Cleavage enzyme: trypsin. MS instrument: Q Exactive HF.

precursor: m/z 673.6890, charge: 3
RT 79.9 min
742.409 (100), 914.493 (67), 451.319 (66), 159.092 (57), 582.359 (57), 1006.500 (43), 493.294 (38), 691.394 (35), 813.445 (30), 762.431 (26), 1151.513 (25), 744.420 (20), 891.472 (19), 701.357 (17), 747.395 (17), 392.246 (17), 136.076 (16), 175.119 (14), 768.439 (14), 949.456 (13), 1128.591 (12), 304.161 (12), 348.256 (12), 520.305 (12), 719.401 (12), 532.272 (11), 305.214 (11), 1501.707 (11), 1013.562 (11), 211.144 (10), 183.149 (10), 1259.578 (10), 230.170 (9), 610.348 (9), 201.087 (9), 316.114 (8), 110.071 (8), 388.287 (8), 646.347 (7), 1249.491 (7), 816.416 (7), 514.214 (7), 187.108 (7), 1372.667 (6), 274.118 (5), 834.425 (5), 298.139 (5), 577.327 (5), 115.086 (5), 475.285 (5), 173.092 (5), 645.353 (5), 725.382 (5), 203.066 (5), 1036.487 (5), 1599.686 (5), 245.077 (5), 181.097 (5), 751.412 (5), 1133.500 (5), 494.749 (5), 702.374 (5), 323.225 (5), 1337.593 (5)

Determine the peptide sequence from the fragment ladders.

For the precursor at m/z 673.6890 in charge state 3+, the neutral mass is 2018.045 Da.

y-ion ladder, read starting at the C-terminus, from H2O plus a proton (19.018):
y1 175.119: +156.101 = R
y2 304.161: +129.042 = E
y4 532.272: +228.111 = a gap consistent with D + L/I, or E + V, or M + P
y5 645.353: +113.081 = L/I
y6 742.409: +97.056 = P
y7 813.445: +71.036 = A
y8 914.493: +101.048 = T
y9 1013.562: +99.069 = V
y10 1128.591: +115.029 = D
Whole peptide (MH+) minus the last y ion: 890.46 = a gap, left open

b ladder, read from the N-terminal end, beginning with a proton (1.007):
b1 392.246: +391.239 = S with the terminal +304.21
b2 493.294: +101.048 = T
b4 691.394: +198.100 = a gap consistent with P + T
b5 762.431: +71.037 = A
b6 891.472: +129.041 = E
b7 1006.500: +115.028 = D

That gives [+304.2071]-ST<198.100>AEDVTAPL<228.111>ER; these steps do not settle the rest. L stands for leucine or isoleucine, which have the same mass.

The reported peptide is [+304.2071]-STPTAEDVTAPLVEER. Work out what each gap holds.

198.100: PT, 198.100 by calculation
228.111: VE, 228.111 by calculation
Total: 2018.049 Da calculated, 2018.045 Da from the precursor.

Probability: 0.99
Identified fragments:
175.119  y1
304.161  y2
532.272  y4
645.353  y5
742.409  y6
813.445  y7
914.493  y8
1013.562  y9
1128.591  y10
392.246  b1
493.294  b2
691.394  b4
762.431  b5
891.472  b6
1006.500  b7
725.382  y6-NH3
475.285  b2-H2O
744.420  b5-H2O
173.092  internal-TA
183.149  internal-PL-CO
201.087  internal-AE
211.144  internal-PL
245.077  internal-ED
316.114  internal-AED
514.214  internal-PTAED
305.214  tag ion